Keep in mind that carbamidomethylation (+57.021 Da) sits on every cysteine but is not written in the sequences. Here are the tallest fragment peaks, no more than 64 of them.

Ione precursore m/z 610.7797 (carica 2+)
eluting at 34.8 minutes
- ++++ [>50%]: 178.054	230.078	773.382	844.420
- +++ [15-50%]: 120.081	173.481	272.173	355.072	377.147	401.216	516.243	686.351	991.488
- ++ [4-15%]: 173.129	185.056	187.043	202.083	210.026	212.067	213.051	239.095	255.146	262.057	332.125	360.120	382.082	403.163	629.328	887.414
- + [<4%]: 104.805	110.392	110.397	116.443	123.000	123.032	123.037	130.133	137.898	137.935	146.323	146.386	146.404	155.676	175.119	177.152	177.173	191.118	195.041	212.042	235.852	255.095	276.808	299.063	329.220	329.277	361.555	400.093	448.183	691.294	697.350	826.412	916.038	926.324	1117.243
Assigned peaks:
m/z 120.081: immonium F
m/z 175.119: y1
m/z 202.083: a2
m/z 212.067: b2-H2O
m/z 213.051: b2-NH3
m/z 230.078: b2
m/z 255.146: y2-NH3
m/z 272.173: y2
m/z 360.120: b3-NH3
m/z 377.147: b3
m/z 401.216: y3
m/z 448.183: b4
m/z 516.243: y4
m/z 629.328: y5
m/z 686.351: y6
m/z 773.382: y7
m/z 826.412: y8-H2O
m/z 844.420: y8
m/z 991.488: y9
Sequence: DNFASGIDEPR [0.99]
Modifications: none
Precursor mass error: -1.7 ppm
Matched intensity: 64%
Bond coverage: 9 of 10
From protein: Hemolysin-type calcium-binding repeat protein (DVU_1012, Q72DB7)
Protein positions: 2570-2580
Measured neutral mass: 1219.545 Da
Order taken from the database: D1-N2

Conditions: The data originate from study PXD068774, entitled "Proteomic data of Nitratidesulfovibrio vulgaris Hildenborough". Source organism: Nitratidesulfovibrio vulgaris str. Hildenborough. Cell pellets freeze-thaw lysed, deoxycholate, DTT/IAA, in-solution trypsin digestion, BSA spike, C18 ziptip desalting; nanoLC C18 120-min gradient, Orbitrap Fusion positive mode, CID MS2 in ion trap, label-free. Conditions of this sample: strain: Hildenborough DSM 644; material: whole cell pellet; treatment: no sulfamethoxazole; dose: 0 µM; medium: hydrogen, acetate, sulfate; time: day 31, late stationary phase; extract: tryptic digest of crude extract. Protein cleavage by trypsin. The spectra come from Orbitrap Fusion, and fragmentation was by HCD.